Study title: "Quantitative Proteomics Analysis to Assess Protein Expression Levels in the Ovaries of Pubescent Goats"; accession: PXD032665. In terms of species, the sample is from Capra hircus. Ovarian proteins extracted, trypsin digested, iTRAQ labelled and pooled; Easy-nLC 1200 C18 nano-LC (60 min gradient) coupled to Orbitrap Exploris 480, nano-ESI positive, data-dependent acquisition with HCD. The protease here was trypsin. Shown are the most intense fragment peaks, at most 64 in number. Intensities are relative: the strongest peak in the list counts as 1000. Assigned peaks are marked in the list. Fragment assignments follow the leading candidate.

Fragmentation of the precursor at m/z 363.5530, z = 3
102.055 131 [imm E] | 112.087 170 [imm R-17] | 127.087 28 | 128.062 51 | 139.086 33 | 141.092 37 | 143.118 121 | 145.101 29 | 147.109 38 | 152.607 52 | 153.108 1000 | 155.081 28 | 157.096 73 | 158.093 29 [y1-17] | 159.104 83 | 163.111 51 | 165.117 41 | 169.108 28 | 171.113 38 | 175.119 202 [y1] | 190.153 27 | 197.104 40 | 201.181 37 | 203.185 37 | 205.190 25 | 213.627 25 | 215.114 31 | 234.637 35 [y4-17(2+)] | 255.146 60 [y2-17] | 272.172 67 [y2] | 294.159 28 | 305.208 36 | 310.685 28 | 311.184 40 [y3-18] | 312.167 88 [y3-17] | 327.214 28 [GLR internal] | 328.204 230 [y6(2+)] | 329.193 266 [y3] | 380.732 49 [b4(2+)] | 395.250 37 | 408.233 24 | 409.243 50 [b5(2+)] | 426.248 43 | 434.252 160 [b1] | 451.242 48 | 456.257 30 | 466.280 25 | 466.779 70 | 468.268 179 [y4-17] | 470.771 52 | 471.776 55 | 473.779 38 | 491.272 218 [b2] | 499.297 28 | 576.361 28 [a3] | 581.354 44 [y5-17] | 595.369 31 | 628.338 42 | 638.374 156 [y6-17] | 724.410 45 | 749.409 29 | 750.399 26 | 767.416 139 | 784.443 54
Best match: [iTRAQ8plex]-EGLRGPR
Estimated confidence: 0.99
Modifications: an iTRAQ 8-plex tag on the N-terminus | Molecular formula: C39[13C]7H81N16[15N]O13 | Explained intensity: 44% | Cleavages seen: 5 of 6 | Measured neutral mass: 1087.637 Da | Stretches of unproven order: L3-R4